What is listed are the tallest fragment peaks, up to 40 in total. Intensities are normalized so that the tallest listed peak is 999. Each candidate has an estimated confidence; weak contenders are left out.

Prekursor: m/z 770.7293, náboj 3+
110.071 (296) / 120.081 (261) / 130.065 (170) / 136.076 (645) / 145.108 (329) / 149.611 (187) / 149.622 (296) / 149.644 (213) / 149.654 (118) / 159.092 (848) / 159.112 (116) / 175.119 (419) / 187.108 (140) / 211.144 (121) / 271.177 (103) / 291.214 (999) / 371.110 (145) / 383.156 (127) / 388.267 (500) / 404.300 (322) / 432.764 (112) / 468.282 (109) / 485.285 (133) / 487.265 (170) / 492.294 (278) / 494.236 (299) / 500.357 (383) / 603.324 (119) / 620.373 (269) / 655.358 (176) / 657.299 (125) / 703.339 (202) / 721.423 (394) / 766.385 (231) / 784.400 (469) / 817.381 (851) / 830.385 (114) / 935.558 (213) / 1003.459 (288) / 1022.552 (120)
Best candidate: [iTRAQ4plex]-VQDTDNWVSVDSVTSEIK[iTRAQ4plex]
How sure: 0.99
Alternative assignments: none in contention
Chemical formula: C94[13C]6H160N24[15N]2O36
Theoretical neutral mass: 2309.1631 Da
Intensity explained: 42%
Backbone bonds with an ion: 9 of 17
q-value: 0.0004
Precursor neutral mass: 2309.166 Da
Stretches of unproven order: V1-D3, T4-D5, V8-V10, D11-V13, S15-E16
What each peak is:
145.108,whole tag
159.092,W immonium
291.214,y1
404.300,y2
487.265,b3
620.373,y4
703.339,b5
721.423,y5
817.381,b6
1003.459,b7
1022.552,y8

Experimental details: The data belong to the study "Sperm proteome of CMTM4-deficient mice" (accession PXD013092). Sample from Mus musculus. Sample conditions: material: sperm; itraq mix: Cmtm4 knockout and wild type. The proteins had been digested by trypsin. The measurements were made on Q Exactive.